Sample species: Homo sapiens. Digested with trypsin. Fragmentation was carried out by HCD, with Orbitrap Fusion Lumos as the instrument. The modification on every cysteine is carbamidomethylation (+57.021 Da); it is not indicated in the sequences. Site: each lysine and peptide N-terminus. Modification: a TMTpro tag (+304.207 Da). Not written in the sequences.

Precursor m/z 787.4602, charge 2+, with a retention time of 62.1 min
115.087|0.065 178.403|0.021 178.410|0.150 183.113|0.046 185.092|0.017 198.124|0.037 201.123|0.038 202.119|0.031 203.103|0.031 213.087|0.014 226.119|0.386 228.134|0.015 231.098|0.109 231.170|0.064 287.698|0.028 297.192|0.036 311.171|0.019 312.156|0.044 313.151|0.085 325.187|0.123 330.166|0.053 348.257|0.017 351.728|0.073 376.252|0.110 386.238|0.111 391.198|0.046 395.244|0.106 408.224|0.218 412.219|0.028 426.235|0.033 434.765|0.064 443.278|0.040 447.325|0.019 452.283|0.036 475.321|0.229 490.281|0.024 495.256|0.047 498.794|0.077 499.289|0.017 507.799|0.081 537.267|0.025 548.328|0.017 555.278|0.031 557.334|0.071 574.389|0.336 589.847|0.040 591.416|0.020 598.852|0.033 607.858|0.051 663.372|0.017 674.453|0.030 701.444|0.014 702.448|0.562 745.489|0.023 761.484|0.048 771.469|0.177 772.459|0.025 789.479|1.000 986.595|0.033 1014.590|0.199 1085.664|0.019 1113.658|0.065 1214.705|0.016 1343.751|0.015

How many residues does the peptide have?
Residues: 12.

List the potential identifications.
AVVQSPQVTEVL (high)

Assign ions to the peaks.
{"int. VT-18": 183.113, "int. SP": 185.092, "int. PQ-28": 198.124, "int. VT": 201.123, "int. TE-28": 203.103, "int. TE-18": 213.087, "int. PQ": 226.119, "int. VQ": 228.134, "int. TE": 231.098, "y2": 231.170, "int. VTE-18": 312.156, "int. QSP": 313.151, "int. PQV": 325.187, "int. VTE": 330.166, "a1": 348.257, "b1": 376.252, "int. VQSP": 412.219, "int. PQVT": 426.235, "a2": 447.325, "b2": 475.321, "int. PQVTE": 555.278, "b3": 574.389, "a4": 674.453, "b4": 702.448, "a5": 761.484, "b5-18": 771.469, "b5-17": 772.459, "b5": 789.479, "a7": 986.595, "b7": 1014.590, "a8": 1085.664, "b8": 1113.658, "b9": 1214.705, "b10": 1343.751}

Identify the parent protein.
MAP7 domain-containing protein 1 (MAP7D1, Q3KQU3), residues 830 to 841.

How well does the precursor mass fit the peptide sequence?
The computed m/z is 787.4597; the error is therefore +0.7 ppm.